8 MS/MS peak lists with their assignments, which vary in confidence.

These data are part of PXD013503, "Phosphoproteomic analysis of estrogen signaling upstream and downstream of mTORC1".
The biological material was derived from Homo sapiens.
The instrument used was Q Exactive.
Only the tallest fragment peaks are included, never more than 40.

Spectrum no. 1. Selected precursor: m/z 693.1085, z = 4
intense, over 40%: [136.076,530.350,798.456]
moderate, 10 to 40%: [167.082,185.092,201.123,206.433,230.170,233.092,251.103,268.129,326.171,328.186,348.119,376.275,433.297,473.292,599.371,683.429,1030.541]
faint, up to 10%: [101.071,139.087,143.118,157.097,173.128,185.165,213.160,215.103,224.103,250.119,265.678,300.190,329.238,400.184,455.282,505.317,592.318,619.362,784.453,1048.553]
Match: [TMT6plex]-VGSPLDYSLVDLPSTNGQS[Phospho]PGK[TMT6plex]
How sure: firm
Mods: a TMT 6/10/11-plex tag on the N-terminus, phosphorylation on S19 and a TMT 6/10/11-plex tag on K22
Formula: C113[13C]8H196N27[15N]2O42P
Error: +0.3 ppm
Protein: Remodeling and spacing factor 1 (RSF1, Q96T23)
Residues: 1357-1378
Order not shown by the fragments: G2-S3, P4-L5, Y7-S8, L9-S19
Assignments: 101.07 is Imm-Q, 136.08 is Imm-Y, 157.10 is int. SP-CO, 167.08 is int. SP-H2O, 173.13 is int. SL-CO, 185.09 is int. SP, 185.17 is int. LV-CO, 201.12 is int. SL, 213.16 is int. LV, 215.10 is int. VD, 230.17 is tag ion, 233.09 is int. YS-H2O, 251.10 is int. YS, 265.68 is y3(2+), 300.19 is y4-H3PO4(2+), 326.17 is int. PLD, 328.19 is int. LVD, 329.24 is b1, 376.28 is y1, 400.18 is int. PSTN, 433.30 is y2, 455.28 is b3-H2O, 473.29 is b3, 530.35 is y3, 592.32 is y10-H3PO4(2+), 599.37 is y4-H3PO4, 683.43 is b5, 784.45 is y6-H3PO4, 798.46 is b6, 1030.54 is b8-H2O, 1048.55 is b8

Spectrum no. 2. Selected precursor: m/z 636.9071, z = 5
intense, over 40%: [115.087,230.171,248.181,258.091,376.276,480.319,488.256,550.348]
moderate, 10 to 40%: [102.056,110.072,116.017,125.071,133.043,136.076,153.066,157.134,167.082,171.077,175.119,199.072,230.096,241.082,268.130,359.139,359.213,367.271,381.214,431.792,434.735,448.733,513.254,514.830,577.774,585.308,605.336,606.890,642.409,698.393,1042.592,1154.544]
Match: unknown

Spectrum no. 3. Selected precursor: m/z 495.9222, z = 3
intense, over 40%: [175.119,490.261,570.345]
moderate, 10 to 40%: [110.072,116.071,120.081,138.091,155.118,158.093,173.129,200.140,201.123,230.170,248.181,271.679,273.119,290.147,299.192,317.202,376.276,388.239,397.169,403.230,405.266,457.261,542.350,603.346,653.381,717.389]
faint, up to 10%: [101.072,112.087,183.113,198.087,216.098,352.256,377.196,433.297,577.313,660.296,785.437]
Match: [TMT6plex]-SAS[Phospho]ITNLSLDR
How sure: good
Mods: a TMT 6/10/11-plex tag on the N-terminus and phosphorylation on S3
Formula: C56[13C]4H106N16[15N]O24P
Error: +0.6 ppm
Protein: 1-phosphatidylinositol 3-phosphate 5-kinase (PIKFYVE, Q9Y2I7)
Residues: 305-315
Order not shown by the fragments: S3-T5
Assignments: 112.09 is Imm-R-NH3, 158.09 is y1-NH3, 173.13 is int. LS-CO, 175.12 is y1, 183.11 is int. LS-H2O, 198.09 is int. TN-H2O, 201.12 is int. LS, 216.10 is int. TN, 230.17 is tag ion, 273.12 is y2-NH3, 290.15 is y2, 317.20 is b1, 388.24 is b2, 403.23 is y3, 457.26 is b3-H3PO4, 490.26 is y4, 570.35 is b4-H3PO4, 603.35 is y5, 717.39 is y6, 785.44 is b6-H3PO4

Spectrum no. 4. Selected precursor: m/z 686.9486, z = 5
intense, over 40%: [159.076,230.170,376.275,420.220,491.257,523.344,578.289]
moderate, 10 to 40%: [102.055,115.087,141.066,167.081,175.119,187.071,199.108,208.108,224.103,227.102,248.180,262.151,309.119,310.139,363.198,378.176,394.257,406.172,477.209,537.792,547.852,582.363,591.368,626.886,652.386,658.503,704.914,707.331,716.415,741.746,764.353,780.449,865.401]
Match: no peptide assigned

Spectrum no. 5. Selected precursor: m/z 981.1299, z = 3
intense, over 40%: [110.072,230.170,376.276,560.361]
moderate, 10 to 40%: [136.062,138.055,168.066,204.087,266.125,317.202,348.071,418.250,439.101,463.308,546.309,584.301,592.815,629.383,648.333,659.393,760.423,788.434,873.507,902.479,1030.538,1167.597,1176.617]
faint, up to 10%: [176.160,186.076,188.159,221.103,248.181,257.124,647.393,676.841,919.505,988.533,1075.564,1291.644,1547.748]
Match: unidentified

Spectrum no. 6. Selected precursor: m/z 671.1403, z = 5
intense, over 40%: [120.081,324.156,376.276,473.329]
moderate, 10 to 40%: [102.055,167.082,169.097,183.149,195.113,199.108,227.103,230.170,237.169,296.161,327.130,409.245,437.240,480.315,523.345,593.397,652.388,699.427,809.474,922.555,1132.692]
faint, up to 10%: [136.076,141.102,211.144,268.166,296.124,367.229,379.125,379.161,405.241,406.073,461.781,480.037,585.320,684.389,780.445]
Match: unknown

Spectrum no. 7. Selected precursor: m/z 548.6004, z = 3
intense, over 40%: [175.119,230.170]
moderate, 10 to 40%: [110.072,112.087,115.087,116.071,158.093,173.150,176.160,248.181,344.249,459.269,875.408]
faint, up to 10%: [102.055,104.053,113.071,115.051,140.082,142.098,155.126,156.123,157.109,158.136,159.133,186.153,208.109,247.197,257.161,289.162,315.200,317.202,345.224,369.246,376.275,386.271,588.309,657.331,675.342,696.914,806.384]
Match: [TMT6plex]-RERS[Phospho]MSENAVR
How sure: good
Mods: a TMT 6/10/11-plex tag on the N-terminus and phosphorylation on S4
Formula: C59[13C]4H112N22[15N]O24PS
Error: -1.2 ppm
Protein: Mitochondrial fission factor (MFF, Q9GZY8)
Residues: 152-162
Order not shown by the fragments: E2-S4, A9-V10
Assignments: 102.06 is Imm-E, 104.05 is Imm-M, 112.09 is Imm-R-NH3, 157.11 is y1-H2O, 158.09 is y1-NH3, 175.12 is y1, 230.17 is tag ion, 257.16 is y2-NH3, 345.22 is y3, 386.27 is b1, 459.27 is y4, 588.31 is y5, 657.33 is y6-H2O, 675.34 is y6, 806.38 is y7, 875.41 is y8-H3PO4

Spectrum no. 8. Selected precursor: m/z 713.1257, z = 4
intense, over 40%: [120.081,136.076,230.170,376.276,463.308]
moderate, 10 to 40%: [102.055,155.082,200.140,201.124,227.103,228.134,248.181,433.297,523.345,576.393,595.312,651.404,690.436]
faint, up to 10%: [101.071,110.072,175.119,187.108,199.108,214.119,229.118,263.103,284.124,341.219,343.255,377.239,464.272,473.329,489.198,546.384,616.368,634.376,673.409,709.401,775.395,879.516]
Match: [TMT6plex]-FSMPS[Phospho]LK[TMT6plex]GEGPEFDVNLSK[TMT6plex]
How sure: firm
Mods: a TMT 6/10/11-plex tag on the N-terminus, phosphorylation on S5, a TMT 6/10/11-plex tag on K7 and a TMT 6/10/11-plex tag on K19
Formula: C117[13C]12H205N25[15N]3O39PS
Error: +1.6 ppm
Protein: Neuroblast differentiation-associated protein AHNAK (AHNAK, Q09666)
Residues: 1006-1024
Order not shown by the fragments: P4-V15
Assignments: 102.06 is Imm-E, 120.08 is Imm-F, 155.08 is int. GP, 199.11 is int. PE-CO, 200.14 is int. NL-CO, 201.12 is int. LS, 214.12 is int. VN, 227.10 is int. PE, 228.13 is int. NL, 230.17 is tag ion, 263.10 is int. FD, 284.12 is int. EGP, 376.28 is y1, 377.24 is b1, 463.31 is y2, 464.27 is b2, 489.20 is int. PEFD, 576.39 is y3, 595.31 is b3, 616.37 is b7-H3PO4(2+), 673.41 is y4-NH3, 690.44 is y4, 709.40 is b9-H3PO4(2+)